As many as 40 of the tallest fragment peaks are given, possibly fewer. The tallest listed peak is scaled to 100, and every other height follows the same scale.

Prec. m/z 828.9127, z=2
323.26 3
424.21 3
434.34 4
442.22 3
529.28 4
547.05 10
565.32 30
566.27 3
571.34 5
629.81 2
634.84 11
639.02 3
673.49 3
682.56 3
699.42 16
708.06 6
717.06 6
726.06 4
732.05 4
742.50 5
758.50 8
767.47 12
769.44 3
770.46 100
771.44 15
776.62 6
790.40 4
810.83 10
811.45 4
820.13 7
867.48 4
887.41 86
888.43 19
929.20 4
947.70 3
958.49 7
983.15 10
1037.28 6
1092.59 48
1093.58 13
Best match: [TMTpro]-EHQAPPQPSSSTS (prob. 99%)
Elemental formula: C63[13C]7H110N18[15N]2O26
Error: +2.0 ppm
Explained intensity: 79%
Cleavages seen: 6 of 12
Organism: Rattus norvegicus
Residues the ladder does not order: P6-Q7, P8-S13
Fragment matches: 770.46 -> b4; 887.41 -> y9; 1092.59 -> b7; 565.32 -> y6; 888.43 -> y9 M+1; 699.42 -> b3; 771.44 -> b4 M+1; 1093.58 -> b7 M+1; 767.47 -> b12-18(2+); 547.05 -> b7(2+); 820.13 -> parent-18(2+); 958.49 -> y10; 742.50 -> a4; 571.34 -> b2; 790.40 -> y8; 867.48 -> b5; 434.34 -> b1; 566.27 -> y6 M+1

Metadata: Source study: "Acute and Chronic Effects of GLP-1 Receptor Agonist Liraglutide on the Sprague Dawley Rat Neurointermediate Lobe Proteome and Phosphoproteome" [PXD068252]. Sample from Rattus norvegicus. Experimental condition: material: neurointermediate lobe of pituitary; strain: Sprague Dawley; fraction: 10. Protease: trypsin. Fragmentation by CID; spectra measured on Orbitrap Fusion Lumos. Fragment tolerance: 0.5 m/z.